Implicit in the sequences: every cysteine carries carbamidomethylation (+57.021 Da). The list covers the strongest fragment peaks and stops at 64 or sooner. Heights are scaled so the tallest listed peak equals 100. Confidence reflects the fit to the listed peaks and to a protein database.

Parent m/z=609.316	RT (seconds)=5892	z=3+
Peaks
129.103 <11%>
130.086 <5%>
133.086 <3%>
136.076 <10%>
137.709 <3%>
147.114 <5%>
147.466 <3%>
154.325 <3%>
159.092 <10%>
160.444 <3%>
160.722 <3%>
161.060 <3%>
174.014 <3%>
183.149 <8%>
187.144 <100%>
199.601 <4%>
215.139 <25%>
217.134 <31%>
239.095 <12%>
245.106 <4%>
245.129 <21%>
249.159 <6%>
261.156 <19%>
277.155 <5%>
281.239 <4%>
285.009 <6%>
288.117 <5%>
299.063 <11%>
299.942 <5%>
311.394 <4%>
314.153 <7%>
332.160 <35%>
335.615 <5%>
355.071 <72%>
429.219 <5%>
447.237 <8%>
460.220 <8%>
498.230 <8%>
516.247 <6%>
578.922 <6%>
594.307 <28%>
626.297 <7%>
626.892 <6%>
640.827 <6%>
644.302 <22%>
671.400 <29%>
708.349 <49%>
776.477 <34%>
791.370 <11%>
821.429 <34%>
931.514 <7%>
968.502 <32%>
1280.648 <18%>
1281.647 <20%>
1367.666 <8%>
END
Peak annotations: {"y1": 147.11, "y2": 261.16, "y3": 447.24, "y4": 594.31, "y5": 708.35, "y6": 821.43, "y7": 968.50, "y10": 1280.65, "y10(2+)": 640.83, "y11": 1367.67, "b2": 215.14, "y1-H2O": 129.10, "y1-NH3": 130.09, "a2": 187.14, "int. PF-CO": 217.13, "int. PF": 245.13, "int. PFS-H2O": 314.15, "int. PFS": 332.16, "int. PSQF": 460.22, "int. PFSPS": 516.25, "int. PFSPSQ": 644.30, "imm(W)": 159.09, "y10 13C": 1281.65}
Likeliest peptide: TLPFSPSQFLNFWNK (almost certain, 99%)
PTMs: none | Chemical formula: C89H124N20O22 | Monoisotopic mass: 1824.9199 Da | Protein match: Myb-related protein B (MYBL2, P10244) | Observed mass: 1824.926 Da | Order not fixed by the main ion series: T1-L2, P3-F4, P6-Q8

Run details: The sample under study is from Homo sapiens. Peptides were generated by digestion with trypsin. Ions fragmented via HCD.